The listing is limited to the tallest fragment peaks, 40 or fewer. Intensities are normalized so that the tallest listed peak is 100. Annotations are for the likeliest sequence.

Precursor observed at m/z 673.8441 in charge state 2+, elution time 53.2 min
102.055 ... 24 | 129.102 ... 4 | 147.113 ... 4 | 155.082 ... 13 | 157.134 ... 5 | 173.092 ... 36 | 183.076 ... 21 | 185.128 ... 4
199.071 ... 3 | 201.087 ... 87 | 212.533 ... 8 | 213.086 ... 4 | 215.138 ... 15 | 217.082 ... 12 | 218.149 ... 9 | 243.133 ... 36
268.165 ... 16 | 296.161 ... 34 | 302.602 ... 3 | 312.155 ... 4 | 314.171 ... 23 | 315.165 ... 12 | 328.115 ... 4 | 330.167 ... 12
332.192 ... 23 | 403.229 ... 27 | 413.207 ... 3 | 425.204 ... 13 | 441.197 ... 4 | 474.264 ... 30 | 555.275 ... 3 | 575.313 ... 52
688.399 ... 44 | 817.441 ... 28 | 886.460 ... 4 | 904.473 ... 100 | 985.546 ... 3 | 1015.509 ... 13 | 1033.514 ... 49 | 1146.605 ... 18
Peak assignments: 147.113 [y1 +K] | 218.149 [y2 +A] | 332.192 [y3 +N] | 403.229 [y4 +A] | 474.264 [y5 +A] | 575.313 [y6 +T] | 688.399 [y7 +L] | 817.441 [y8 +E] | 904.473 [y9 +S] | 1033.514 [y10 +E] | 1146.605 [y11 +L] | 201.087 [b2 +EA] | 314.171 [b3 +L] | 129.102 [y1-18] | 315.165 [y3-17] | 886.460 [y9-18] | 183.076 [b2-18] | 296.161 [b3-18] | 425.204 [b4-18] | 102.055 [a1] | 173.092 [a2] | 157.134 [AL-28 internal] | 185.128 [AL internal] | 199.071 [ES-18 internal] | 215.138 [LT internal] | 217.082 [ES internal] | 243.133 [LE internal] | 312.155 [LES-18 internal] | 330.167 [LES internal]
Plausible peptides: {"EALESELTAANAK": "high"}
Modified residues: none
Molecular formula: C56H95N15O23
Theoretical neutral mass: 1345.6725 Da
Error: +0.8 ppm
Intensity explained: 91%
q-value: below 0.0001
Observed mass: 1345.674 Da

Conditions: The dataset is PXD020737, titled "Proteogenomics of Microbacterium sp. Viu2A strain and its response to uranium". Biological source: Microbacterium sp. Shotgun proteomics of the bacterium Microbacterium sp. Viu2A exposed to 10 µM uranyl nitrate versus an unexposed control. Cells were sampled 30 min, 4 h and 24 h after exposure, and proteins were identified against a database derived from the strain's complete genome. Recorded for this sample: strain: Viu2A. Cleaved with trypsin. Analysis was carried out on Q Exactive HF.